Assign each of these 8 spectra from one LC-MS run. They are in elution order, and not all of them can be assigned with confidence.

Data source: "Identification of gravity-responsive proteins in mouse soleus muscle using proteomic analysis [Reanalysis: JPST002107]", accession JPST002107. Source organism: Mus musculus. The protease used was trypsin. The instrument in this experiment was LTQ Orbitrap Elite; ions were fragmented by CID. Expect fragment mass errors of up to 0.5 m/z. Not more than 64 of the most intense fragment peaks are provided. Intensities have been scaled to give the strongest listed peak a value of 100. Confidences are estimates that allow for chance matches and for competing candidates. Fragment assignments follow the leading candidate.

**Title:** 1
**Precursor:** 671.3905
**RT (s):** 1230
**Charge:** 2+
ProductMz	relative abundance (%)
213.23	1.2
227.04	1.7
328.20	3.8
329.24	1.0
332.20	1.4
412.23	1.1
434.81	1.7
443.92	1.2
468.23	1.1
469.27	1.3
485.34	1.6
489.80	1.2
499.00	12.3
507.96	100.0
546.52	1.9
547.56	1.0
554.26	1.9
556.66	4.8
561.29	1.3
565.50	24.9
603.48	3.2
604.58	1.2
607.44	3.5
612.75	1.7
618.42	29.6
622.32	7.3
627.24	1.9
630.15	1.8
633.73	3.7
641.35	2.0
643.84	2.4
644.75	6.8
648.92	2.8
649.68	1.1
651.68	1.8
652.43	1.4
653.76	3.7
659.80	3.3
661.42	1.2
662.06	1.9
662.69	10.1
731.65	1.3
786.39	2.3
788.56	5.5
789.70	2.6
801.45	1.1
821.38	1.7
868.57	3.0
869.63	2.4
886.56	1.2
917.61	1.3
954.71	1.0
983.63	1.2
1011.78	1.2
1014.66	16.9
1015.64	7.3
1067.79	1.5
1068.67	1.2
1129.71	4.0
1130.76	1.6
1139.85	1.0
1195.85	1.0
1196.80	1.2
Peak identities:
y9++ 507.96
y10++ 565.50
y9 1014.66
y9-H2O++ 499.00
precursor-H2O++ 662.69
y9 13C 1015.64
y7 788.56
y10 1129.71
b3 328.20
y5 603.48
y7 13C 789.70
y10 13C 1130.76
y5 13C 604.58
Candidates:
#1 VLDPEGKGTIK[Carbamidomethyl]K | 45%
#2 VLDPEGK[Carbamidomethyl]GTIKK | 25%
Localization is not certain.

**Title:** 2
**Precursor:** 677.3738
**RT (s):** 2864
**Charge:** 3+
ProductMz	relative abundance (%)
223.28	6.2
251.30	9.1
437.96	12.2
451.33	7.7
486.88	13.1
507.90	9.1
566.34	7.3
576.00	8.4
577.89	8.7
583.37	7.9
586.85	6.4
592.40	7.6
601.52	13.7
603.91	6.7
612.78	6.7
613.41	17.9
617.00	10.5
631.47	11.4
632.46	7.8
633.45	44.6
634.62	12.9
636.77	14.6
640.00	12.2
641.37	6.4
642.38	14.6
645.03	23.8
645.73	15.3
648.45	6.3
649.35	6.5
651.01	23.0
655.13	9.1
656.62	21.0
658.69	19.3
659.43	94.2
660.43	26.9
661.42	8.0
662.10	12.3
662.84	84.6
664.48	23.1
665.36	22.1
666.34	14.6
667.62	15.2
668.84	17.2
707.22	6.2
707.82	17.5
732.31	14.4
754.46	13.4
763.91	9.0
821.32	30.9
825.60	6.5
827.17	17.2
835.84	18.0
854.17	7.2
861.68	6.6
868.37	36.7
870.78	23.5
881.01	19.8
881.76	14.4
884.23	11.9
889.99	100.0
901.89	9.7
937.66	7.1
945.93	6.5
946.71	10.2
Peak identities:
y12++ 662.84
b14++ 821.32
b15++ 870.78
b11++ 651.01
y15++ 881.01
y16+++ 640.00
b8++ 507.90
b13++ 763.91
b10-H2O++ 577.89
b7++ 451.33
b10++ 586.85
Candidates:
#1 LRNWHHGLSAQILNVK[Carbamidomethyl]S | 70%

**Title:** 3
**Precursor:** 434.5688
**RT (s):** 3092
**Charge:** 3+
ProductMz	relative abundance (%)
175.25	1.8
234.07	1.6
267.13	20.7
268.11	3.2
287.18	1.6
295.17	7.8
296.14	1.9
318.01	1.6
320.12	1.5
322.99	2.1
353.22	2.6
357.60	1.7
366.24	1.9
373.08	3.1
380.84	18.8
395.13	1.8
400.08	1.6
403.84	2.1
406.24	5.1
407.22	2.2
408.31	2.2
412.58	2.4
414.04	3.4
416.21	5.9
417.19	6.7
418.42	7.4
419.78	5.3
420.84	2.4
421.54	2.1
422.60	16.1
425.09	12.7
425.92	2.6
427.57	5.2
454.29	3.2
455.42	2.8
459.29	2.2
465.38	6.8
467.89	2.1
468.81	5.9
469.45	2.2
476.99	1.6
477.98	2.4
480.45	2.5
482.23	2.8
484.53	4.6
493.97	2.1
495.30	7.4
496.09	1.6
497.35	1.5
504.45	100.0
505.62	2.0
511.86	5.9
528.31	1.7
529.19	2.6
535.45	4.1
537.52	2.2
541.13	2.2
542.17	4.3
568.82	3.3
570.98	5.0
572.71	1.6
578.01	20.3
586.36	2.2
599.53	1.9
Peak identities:
y9++ 504.45
a2 267.13
y10++ 578.01
b2 295.17
Candidates:
#1 FFATFDK[Carbamidomethyl]AVAK | 25%

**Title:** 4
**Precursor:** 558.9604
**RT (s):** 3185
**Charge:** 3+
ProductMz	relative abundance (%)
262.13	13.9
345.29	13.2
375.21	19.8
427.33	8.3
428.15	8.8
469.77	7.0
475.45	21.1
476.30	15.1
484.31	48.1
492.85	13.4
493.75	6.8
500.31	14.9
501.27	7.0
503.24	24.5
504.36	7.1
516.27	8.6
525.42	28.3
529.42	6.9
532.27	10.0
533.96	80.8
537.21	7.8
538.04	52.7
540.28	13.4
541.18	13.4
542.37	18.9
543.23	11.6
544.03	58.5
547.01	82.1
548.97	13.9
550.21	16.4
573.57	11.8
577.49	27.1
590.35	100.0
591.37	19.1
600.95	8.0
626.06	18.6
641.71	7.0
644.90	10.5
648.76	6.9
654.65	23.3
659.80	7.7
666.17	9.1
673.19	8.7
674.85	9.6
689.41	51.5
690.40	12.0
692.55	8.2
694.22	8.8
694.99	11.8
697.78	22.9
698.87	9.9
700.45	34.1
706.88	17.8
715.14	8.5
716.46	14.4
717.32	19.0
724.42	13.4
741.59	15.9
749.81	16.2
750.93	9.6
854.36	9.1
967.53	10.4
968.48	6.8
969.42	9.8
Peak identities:
y5 590.35
y6 689.41
y4 503.24
y3 375.21
y5 13C 591.37
y12++ 717.32
y2 262.13
y6 13C 690.40
y11++ 659.80
y4 13C 504.36
Candidates:
#1 QLDEK[Carbamidomethyl]DSLVSQLSR | 40%
#2 QLDE[Carbamidomethyl]KDSLVSQLSR | 20%
#3 QLDEKD[Carbamidomethyl]SLVSQLSR | 10%
Localization is not certain.

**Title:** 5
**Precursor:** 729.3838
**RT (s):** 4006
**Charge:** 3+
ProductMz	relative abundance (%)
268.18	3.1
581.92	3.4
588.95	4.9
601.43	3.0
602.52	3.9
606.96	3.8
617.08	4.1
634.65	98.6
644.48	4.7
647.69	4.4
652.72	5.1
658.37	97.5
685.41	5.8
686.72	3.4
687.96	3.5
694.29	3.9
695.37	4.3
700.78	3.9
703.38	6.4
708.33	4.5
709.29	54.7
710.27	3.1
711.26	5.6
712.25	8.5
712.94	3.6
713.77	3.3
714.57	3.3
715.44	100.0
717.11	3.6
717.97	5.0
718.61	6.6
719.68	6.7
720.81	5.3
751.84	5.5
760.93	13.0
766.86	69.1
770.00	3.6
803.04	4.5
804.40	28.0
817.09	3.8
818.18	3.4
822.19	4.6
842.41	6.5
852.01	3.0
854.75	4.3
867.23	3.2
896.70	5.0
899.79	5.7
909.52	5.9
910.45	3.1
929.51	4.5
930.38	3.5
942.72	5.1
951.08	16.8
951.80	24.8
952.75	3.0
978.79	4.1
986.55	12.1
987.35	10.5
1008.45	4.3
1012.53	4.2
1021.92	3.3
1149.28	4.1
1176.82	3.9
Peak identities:
y16+++ 634.65
y17+++ 658.37
y16++ 951.08
y17++ 986.55
y12++ 712.25
b15++ 842.41
y14++ 817.09
b3-H2O 268.18
Candidates:
#1 LTAPK[Carbamyl]IPEGEKVDFDDIQK | 35%

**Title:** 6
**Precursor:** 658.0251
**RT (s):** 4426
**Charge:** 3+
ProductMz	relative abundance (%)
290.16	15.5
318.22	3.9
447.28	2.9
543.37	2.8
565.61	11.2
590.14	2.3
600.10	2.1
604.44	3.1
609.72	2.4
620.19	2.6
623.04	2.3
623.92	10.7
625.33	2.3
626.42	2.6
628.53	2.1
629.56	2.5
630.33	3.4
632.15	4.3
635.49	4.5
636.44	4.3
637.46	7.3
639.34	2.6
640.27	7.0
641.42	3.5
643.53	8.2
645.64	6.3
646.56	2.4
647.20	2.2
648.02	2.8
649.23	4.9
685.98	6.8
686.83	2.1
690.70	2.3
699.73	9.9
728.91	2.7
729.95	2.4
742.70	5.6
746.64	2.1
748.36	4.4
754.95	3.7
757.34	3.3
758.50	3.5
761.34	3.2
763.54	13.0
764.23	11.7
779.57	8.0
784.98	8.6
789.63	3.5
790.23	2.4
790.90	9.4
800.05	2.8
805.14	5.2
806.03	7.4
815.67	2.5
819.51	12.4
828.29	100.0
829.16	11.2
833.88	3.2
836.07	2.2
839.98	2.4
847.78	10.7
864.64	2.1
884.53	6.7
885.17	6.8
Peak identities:
y15++ 828.29
a2 290.16
y14++ 763.54
y13++ 699.73
b2 318.22
y6 758.50
b3 447.28
Candidates:
#1 [Carbamidomethyl]-FLEQQNAALAAEVNRLK | 85%

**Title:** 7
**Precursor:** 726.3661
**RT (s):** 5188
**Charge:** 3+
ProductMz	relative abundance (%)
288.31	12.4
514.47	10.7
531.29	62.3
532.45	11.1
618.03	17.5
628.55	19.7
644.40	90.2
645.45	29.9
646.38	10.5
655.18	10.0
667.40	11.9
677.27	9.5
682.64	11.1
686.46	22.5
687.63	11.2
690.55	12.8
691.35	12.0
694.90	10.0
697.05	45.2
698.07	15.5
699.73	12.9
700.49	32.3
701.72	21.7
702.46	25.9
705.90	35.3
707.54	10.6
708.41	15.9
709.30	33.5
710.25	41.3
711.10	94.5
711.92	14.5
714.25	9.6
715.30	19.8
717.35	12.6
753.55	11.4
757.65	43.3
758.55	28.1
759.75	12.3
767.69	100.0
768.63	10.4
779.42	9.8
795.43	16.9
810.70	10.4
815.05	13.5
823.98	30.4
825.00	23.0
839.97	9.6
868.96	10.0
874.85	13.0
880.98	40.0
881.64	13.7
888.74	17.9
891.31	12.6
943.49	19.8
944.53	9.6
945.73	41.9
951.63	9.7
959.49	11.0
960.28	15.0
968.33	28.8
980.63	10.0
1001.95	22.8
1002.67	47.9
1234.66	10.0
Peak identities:
b12++ 767.69
b11++ 711.10
y5 644.40
y4 531.29
y6 757.65
b15++ 945.73
b14++ 880.98
b13++ 823.98
y5 13C 645.45
b16++ 1001.95
y7 943.49
b10++ 618.03
b7-H2O 795.43
b13-H2O++ 815.05
y2 288.31
y4 13C 532.45
b10 1234.66
y7 13C 944.53
y13++ 839.97
Candidates:
#1 [Carbamidomethyl]-LEQAEKGYEEWLLNEIR | 55%
#2 LE[Carbamidomethyl]QAEKGYEEWLLNEIR | 5%
#3 LEQAEK[Carbamidomethyl]GYEEWLLNEIR | 5%
Localization is not certain.

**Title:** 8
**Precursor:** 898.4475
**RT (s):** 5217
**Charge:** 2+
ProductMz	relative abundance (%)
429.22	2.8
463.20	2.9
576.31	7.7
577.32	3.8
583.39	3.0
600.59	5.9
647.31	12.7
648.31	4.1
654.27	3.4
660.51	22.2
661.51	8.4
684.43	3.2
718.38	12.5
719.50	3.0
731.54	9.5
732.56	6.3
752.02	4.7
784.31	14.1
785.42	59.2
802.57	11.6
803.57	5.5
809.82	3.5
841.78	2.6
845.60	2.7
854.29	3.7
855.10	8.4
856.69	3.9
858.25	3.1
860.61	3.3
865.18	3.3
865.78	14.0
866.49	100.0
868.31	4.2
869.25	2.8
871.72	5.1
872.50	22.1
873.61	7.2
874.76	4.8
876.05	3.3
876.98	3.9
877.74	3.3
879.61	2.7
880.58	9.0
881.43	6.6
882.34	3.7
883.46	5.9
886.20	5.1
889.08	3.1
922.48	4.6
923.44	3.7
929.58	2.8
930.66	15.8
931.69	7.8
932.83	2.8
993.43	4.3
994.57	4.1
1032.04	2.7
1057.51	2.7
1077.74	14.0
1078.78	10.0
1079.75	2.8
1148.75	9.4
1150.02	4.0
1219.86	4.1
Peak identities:
b8 866.49
y5 660.51
y9 930.66
y15++ 784.31
y10 1077.74
y7 802.57
y10 13C 1078.78
y6 731.54
y11 1148.75
y5 13C 661.51
y9 13C 931.69
y7 13C 803.57
y12 1219.86
b5 577.32
b9 923.44
Candidates:
#1 [Carbamyl]-ADAEM[Oxidation]AAFGAAAPFLRK | 90%